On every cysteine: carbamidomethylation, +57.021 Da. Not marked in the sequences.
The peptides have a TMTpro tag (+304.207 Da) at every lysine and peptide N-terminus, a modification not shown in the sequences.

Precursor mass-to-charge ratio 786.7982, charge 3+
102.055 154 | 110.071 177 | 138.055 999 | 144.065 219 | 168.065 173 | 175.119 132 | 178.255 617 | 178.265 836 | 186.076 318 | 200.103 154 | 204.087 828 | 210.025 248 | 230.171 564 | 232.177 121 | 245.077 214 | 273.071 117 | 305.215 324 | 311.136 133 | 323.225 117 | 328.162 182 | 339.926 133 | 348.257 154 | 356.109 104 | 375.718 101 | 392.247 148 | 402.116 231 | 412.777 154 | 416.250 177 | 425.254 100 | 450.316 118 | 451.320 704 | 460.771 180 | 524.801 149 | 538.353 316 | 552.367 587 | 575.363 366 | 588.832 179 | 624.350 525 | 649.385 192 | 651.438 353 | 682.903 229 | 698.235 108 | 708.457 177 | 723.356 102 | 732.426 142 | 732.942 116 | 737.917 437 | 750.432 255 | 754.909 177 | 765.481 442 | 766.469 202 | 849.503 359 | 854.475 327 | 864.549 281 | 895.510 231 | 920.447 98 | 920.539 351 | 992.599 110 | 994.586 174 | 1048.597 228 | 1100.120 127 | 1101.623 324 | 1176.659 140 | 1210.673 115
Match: SKPLDQSVEDLSK - 99%
Calculated monoisotopic mass: 2357.3624 Da
Intensity explained: 22%
Protein match: Formin-like protein 1 (Fmnl1, Q9JL26)
Location: 178-190
Measured neutral mass: 2357.373 Da
Peaks accounted for:
ion	m/z
y1+	451.320
y2+	538.353
y3+	651.438
y4+	766.469
y5+	895.510
y6+	994.586
b1+	392.247
b2++	412.777
b5++	575.363
b7++	682.903
b10++	854.475
immonium E	102.055
intact tag	305.215

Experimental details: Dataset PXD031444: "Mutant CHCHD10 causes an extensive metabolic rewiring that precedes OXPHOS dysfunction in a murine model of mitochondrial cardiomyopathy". The sample derives from Mus musculus. Conditions of this sample: material: heart. Proteolysis was carried out with trypsin. Instrument = Orbitrap Fusion Lumos; fragmentation = HCD.